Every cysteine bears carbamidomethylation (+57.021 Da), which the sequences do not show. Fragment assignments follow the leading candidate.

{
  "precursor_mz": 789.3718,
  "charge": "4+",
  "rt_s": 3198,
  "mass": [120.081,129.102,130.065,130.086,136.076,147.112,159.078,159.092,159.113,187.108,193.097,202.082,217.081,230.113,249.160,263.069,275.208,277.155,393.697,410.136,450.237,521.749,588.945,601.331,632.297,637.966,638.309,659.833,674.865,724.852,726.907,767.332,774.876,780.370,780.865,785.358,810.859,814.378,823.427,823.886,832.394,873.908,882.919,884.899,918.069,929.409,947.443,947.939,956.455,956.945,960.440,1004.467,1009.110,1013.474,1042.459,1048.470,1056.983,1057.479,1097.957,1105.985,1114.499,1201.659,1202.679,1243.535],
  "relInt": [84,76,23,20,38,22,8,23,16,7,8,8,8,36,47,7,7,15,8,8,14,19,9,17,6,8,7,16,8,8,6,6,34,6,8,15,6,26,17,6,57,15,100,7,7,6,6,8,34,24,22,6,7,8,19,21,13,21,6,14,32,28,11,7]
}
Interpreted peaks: 147.112 = y1 | 275.208 = y2 | 659.833 = y11(2+) | 774.876 = y13(2+) | 832.394 = y14(2+) | 882.919 = y15(2+) | 588.945 = y15(3+) | 956.455 = y16(2+) | 637.966 = y16(3+) | 1013.474 = y17(2+) | 1056.983 = y18(2+) | 1114.499 = y19(2+) | 277.155 = b2 | 814.378 = b6 | 521.749 = b8(2+) | 129.102 = y1-18 | 130.086 = y1-17 | 823.886 = y14-17(2+) | 873.908 = y15-18(2+) | 947.443 = y16-18(2+) | 947.939 = y16-17(2+) | 1004.467 = y17-18(2+) | 1048.470 = y18-17(2+) | 1105.985 = y19-17(2+) | 249.160 = a2 | 202.082 = internal SN | 217.081 = internal TD | 263.069 = internal DM(ox) | 410.136 = internal DM(ox)F | 120.081 = F immonium | 136.076 = Y immonium | 159.092 = W immonium | 1057.479 = y18(2+) isotope
Possible peptides:
1. IYKDM(ox)FLDSNFTDTESRDHGASWFKK - 0.90
Modifications: oxidation on M5; Chemical formula: C141H204N36O45S; Monoisotopic mass: 3153.4502 Da; Matched intensity: 69%; Backbone bonds with an ion: 12 of 25; Source protein: Mitogen-activated protein kinase kinase kinase 5 (MAP3K5, Q99683); Location: 396-421; Organism: Homo sapiens; Neutral mass: 3153.458 Da; Residues the ladder does not order: I1-Y2, K3-F6, T14-E15, S16-F24

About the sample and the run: The sample was obtained from Homo sapiens. Affinity or immunoprecipitation of ASK complexes from cell lysates, tryptic digestion, stable isotope-labelled peptide standards; size exclusion fractionation; LC-MS/MS on Q Exactive Plus with discovery and parallel reaction monitoring acquisition. Conditions of this sample: tag: TAP. Digestion enzyme: trypsin. Fragmented by HCD.